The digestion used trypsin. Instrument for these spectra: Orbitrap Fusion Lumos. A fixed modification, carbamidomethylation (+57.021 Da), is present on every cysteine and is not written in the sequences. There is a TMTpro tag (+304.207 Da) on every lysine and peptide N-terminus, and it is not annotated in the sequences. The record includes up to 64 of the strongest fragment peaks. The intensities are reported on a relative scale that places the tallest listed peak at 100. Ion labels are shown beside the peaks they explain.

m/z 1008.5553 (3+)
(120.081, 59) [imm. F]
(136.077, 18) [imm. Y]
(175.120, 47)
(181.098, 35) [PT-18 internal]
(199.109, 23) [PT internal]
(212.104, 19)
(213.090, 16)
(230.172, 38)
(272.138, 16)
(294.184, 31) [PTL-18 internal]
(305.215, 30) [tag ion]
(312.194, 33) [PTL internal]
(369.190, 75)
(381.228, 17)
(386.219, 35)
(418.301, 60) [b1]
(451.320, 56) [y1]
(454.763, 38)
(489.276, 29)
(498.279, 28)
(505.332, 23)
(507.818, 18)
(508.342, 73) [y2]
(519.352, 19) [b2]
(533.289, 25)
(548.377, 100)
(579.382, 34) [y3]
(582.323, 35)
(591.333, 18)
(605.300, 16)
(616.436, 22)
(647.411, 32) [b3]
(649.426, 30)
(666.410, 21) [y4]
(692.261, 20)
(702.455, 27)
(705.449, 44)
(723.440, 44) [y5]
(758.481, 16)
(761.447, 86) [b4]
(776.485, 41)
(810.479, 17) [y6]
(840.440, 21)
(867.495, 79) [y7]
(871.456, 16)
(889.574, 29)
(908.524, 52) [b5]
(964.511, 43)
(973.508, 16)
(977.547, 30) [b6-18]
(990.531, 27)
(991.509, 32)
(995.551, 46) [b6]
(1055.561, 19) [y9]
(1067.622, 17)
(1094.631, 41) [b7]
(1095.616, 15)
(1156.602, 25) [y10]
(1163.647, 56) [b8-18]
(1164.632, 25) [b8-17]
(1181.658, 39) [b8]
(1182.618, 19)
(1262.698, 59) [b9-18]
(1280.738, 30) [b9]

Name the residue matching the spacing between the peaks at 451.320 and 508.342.
Delta = 57.022; match: glycine (G) (residue mass 57.021).

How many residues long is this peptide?
Peptide length = 24 residues.

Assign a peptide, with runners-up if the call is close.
{"LTQNFSVSVPTLIYTGMGSGSAGK": "secure"}

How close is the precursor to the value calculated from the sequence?
The deviation from the calculated m/z of 1008.5504 is +4.8 ppm.

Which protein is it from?
Isoform 2 of C2 domain-containing protein 5 (C2cd5, Q7TPS5-2), residues 294 to 317 (not unique: other genes encoding it, 1).

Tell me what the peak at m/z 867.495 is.
The annotation at m/z 867.495 is y7, which stands for the last 7 residues (GSGSAGK), charge 1+.